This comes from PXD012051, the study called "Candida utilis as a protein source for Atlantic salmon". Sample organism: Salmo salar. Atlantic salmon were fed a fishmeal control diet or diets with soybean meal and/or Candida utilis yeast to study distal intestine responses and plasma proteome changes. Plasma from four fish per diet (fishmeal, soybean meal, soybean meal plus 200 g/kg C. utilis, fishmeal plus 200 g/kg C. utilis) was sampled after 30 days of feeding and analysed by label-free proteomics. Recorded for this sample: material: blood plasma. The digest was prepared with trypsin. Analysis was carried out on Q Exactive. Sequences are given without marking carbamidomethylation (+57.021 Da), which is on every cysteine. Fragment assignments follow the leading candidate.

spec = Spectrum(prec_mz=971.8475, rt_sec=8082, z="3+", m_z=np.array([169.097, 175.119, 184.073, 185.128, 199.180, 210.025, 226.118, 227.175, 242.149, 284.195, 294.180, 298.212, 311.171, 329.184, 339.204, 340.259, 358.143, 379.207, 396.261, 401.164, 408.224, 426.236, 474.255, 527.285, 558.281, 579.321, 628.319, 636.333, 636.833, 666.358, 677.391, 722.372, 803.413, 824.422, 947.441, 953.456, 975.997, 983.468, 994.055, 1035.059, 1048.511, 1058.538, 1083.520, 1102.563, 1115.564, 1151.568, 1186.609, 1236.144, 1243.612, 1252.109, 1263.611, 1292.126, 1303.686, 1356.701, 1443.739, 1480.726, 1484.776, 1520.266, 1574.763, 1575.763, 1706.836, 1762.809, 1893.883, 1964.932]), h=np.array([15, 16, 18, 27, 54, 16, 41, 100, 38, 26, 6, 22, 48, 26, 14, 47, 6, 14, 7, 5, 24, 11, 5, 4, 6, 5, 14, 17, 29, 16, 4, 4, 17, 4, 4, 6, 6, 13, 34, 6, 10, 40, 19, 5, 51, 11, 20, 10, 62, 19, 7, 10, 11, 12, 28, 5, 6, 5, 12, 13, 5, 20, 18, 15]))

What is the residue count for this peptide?
A total of 29 residues.

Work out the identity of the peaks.
175.119 = y1, 579.321 = y4, 666.358 = y5, 803.413 = y6, 1058.538 = y9, 1115.564 = y10, 558.281 = y10++, 1186.609 = y11, 1243.612 = y12, 1356.701 = y13, 1443.739 = y14, 722.372 = y14++, 1574.763 = y15, 1762.809 = y17, 1893.883 = y18, 947.441 = y18++, 1964.932 = y19, 1252.109 = y25++, 227.175 = b2, 340.259 = b3, 199.180 = a2, 169.097 = int(AP), 185.128 = int(LA), 226.118 = int(PAG), 242.149 = int(QL), 298.212 = int(LLA), 311.171 = int(SQL-H2O), 329.184 = int(SQL), 339.204 = int(PAGI), 426.236 = int(PAGIS), 1575.763 = y15 isotope

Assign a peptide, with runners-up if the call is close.
ILLAPAGISIAMGMMSLGAGPGTHSQLYR
How sure: almost certain, 99%

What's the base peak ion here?
It is b2 at m/z 227.175: the first 2 residues (IL), charge 1+.